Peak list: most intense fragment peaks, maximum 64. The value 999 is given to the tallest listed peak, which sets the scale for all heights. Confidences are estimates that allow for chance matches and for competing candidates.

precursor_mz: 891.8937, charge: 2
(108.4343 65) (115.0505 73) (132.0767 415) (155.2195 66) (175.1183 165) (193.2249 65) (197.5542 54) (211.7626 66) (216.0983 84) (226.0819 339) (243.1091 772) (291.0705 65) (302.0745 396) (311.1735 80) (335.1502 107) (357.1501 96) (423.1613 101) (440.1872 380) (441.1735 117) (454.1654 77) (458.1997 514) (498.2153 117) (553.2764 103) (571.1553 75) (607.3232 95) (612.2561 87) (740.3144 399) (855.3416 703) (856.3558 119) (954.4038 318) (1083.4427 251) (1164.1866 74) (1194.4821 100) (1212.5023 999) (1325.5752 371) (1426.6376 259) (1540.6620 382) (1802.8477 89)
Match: NQNTIEEVDQNYC[+57.0215]R
Reliability: strong
Chemical formula: C71H111N23O29S
Theoretical neutral mass: 1781.7639 Da
Precursor mass error: +5.0 ppm
Intensity explained: 77%
Protein: lipoate--protein ligase (BSQ49_00285, A0A3S6QR19)
Species: Liquorilactobacillus hordei
Measured neutral mass: 1781.773 Da
Peak assignments:
m/z 175.1183: y(1)
m/z 335.1502: y(2)
m/z 498.2153: y(3)
m/z 612.2561: y(4)
m/z 740.3144: y(5)
m/z 855.3416: y(6)
m/z 954.4038: y(7)
m/z 1083.4427: y(8)
m/z 1212.5023: y(9)
m/z 1325.5752: y(10)
m/z 1426.6376: y(11)
m/z 1540.6620: y(12)
m/z 243.1091: b(2)
m/z 357.1501: b(3)
m/z 458.1997: b(4)
m/z 1194.4821: y(9)-H2O
m/z 226.0819: b(2)-NH3
m/z 440.1872: b(4)-H2O
m/z 441.1735: b(4)-NH3
m/z 553.2764: b(5)-H2O
m/z 216.0983: int NT

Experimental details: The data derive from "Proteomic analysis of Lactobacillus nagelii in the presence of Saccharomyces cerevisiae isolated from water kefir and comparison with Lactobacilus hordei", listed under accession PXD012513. Sample details: organism: Liquorilactobacillus hordei; strain: TMW 1.1822; material: whole culture cells; treatment: none (single culture); time: 10 hour; medium: water kefir medium. Proteins were subjected to digestion with trypsin. How were the spectra acquired? On Q Exactive HF, using HCD.